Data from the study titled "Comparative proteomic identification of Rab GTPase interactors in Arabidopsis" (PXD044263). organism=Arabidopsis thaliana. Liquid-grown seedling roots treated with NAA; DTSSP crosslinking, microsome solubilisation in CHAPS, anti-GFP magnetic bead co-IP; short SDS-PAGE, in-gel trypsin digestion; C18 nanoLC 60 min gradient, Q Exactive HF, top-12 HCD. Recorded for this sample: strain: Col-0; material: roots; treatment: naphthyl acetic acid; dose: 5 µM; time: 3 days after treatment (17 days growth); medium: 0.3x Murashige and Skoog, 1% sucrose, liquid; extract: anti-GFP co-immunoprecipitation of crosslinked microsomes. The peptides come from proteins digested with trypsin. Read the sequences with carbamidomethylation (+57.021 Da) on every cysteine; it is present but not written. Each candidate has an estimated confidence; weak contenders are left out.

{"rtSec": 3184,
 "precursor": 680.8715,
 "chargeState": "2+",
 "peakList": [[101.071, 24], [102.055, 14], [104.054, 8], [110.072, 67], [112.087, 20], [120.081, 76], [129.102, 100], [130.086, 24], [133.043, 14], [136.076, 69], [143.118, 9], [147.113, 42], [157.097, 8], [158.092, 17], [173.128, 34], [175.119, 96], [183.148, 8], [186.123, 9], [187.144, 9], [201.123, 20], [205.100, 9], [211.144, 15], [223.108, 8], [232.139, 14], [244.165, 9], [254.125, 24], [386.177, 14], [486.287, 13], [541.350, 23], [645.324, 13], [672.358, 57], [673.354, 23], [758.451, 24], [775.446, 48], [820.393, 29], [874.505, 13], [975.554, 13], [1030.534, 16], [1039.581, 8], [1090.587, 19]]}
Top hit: NRDTVSFPLVGR 99%
PTMs: none | Chemical formula: C59H97N19O18 | Theoretical neutral mass: 1359.7259 Da | Backbone bonds with an ion: 8 of 11 | Protein: Nuclear transport factor 2 (NTF2) family protein (MUK11.15, Q9FMC7) | Residues: 141-152 | Taxon: Arabidopsis thaliana | Stretches of unproven order: N1-R2, S6-F7, P8-L9
Ion assignments:
129.102 → VG-CO internal
175.119 → y1
120.081 → imm(F)
672.358 → parent-NH3++
775.446 → y7
173.128 → TV-CO internal
820.393 → b7
254.125 → b2-NH3
541.350 → y5
201.123 → TV internal
112.087 → imm(R-NH3)
1090.587 → y10
158.092 → y1-NH3
1030.534 → b9
211.144 → PL internal
386.177 → b3
232.139 → y2
874.505 → y8
975.554 → y9
183.148 → PL-CO internal
157.097 → VG internal